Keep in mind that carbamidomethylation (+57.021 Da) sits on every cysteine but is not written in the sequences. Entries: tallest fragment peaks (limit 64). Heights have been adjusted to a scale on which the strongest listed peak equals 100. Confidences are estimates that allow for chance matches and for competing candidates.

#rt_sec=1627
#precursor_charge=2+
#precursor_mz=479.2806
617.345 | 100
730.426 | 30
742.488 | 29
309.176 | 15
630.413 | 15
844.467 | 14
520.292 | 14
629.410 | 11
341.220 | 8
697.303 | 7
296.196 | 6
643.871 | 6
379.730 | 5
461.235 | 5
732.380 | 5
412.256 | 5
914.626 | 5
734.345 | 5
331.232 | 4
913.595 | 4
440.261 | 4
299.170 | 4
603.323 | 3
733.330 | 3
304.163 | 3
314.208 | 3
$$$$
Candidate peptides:
  LNLPMLTR (98%)
PTMs: none | Formula: C42H76N12O11S | Mass error: -1.1 ppm | Bond coverage: 4 of 7 | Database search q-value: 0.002 | Stretches of unproven order: M5-R8
Marked peaks:
y5	617.35
y6	730.43
y5^2	309.18
y7	844.47
y4	520.29
b3	341.22

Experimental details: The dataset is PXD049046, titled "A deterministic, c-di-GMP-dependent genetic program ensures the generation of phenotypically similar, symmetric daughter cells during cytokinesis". The analysed material came from Myxococcus xanthus. Conditions of this sample: material: cells; treatment: biotin 100 µM and cephalexin 35 µg/ml; time: 4 h; medium: 1% CTT liquid medium; extract: streptavidin enrichment of biotinylated proteins, on-bead tryptic digest. The protease here was trypsin. Spectra were acquired by HCD fragmentation; the instrument was Orbitrap Exploris 480.